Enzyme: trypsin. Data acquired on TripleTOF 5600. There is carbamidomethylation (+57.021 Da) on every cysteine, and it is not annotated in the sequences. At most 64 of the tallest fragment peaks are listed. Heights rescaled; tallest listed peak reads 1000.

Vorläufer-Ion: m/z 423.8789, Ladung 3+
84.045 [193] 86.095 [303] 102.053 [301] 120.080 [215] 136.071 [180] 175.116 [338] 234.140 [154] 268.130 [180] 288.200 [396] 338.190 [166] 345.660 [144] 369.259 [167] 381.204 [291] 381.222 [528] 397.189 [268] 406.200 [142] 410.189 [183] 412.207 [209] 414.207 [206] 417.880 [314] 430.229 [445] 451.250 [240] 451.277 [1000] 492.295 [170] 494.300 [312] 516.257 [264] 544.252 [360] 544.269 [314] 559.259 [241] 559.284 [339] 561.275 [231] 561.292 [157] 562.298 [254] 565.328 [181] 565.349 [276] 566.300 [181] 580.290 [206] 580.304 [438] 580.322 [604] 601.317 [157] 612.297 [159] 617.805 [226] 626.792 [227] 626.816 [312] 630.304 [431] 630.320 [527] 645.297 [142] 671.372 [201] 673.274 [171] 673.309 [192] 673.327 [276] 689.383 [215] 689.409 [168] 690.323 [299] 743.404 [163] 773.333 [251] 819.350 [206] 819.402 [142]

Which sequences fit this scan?
QREFEEYIR
Confidence: secure, 98%

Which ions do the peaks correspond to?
{"y4": 580.304, "y2": 288.200, "b4-NH3": 544.252, "y1": 175.116, "precursor-H2O³⁺": 417.880, "L/I immonium": 86.095, "E immonium": 102.053, "b5": 690.323, "b3-NH3": 397.189, "y4-H2O": 562.298, "b4": 561.275, "F immonium": 120.080, "b6": 819.350, "b3": 414.207, "E-H2O immonium": 84.045, "b6²⁺": 410.189, "b5²⁺": 345.660}